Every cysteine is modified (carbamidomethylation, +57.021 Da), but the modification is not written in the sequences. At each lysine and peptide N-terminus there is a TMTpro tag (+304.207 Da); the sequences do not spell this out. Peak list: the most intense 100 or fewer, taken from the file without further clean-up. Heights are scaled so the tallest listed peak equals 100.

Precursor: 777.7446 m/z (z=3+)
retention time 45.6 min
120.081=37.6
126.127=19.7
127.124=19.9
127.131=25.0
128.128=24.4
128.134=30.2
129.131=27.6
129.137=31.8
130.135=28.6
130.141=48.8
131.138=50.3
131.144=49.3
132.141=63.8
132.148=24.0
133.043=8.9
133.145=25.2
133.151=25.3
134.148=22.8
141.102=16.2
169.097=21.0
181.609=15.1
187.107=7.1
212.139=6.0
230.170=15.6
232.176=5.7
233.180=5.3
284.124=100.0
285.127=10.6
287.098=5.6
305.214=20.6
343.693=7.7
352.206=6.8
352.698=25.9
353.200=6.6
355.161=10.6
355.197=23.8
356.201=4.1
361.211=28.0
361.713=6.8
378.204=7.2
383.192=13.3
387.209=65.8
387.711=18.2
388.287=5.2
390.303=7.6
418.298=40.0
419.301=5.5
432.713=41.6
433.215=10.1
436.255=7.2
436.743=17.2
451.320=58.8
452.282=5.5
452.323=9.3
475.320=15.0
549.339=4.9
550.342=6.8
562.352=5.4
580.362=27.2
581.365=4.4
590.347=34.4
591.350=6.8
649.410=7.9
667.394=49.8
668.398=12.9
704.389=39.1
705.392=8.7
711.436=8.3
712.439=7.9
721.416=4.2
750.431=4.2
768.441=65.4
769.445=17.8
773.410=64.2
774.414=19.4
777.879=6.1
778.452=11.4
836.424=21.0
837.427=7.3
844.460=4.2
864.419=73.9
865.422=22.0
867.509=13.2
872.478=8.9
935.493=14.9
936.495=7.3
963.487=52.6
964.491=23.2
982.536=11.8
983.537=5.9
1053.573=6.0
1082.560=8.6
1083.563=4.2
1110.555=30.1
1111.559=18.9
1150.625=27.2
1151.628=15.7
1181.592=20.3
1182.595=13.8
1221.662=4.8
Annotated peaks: imm(F) 120.081; reporter 126.127; reporter 127.124; reporter 127.131; reporter 128.128; reporter 128.134; reporter 129.131; reporter 129.137; reporter 130.135; reporter 130.141; reporter 131.138; reporter 131.144; reporter 132.141; reporter 132.148; imm(C(cam)) 133.043; reporter 133.145; reporter 133.151; reporter 134.148; int AP-CO 141.102; int AP 169.097; int PAD 284.124; int PAD 13C 285.127; int GN(deam)N 287.098; tag ion 305.214; int APAD 355.161; int PADV 383.192; a1 390.303; b1 418.298; b1 13C 419.301; y1 451.320; y1 13C 452.323; b2 475.320; a3 562.352; y2 580.362; y2 13C 581.365; b3 590.347; b3 13C 591.350; y3 667.394; y3 13C 668.398; b4 704.389; b4 13C 705.392; y4-H2O 750.431; y4 768.441; y4 13C 769.445; a5 836.424; a5 13C 837.427; b5 864.419; b5 13C 865.422; y5 867.509; a6 935.493; a6 13C 936.495; b6 963.487; b6 13C 964.491; y6 982.536; y6 13C 983.537; y7 1053.573; a7 1082.560; a7 13C 1083.563; b7 1110.555; b7 13C 1111.559; y8 1150.625; y8 13C 1151.628; b8 1181.592; b8 13C 1182.595; y9 1221.662
Putative peptide: LGN(deam)NCVFAPADVTSEK
Certainty: fairly high
Other contenders: LGNN(deam)CVFAPADVTSEK (very low)
Modifications: deamidation on N3
Error: +2.0 ppm
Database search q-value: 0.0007
Protein: 3-hydroxyacyl-CoA dehydrogenase type-2 (HSD17B10, Q99714)
Protein positions: 54-69
Organism: Homo sapiens

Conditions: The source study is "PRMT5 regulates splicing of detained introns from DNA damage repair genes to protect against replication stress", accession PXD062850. Biological source: Homo sapiens. Experimental condition: material: Merkel cell carcinoma cells. Digested with trypsin. Mass spectrometer: Orbitrap Eclipse. Fragmentation method: HCD.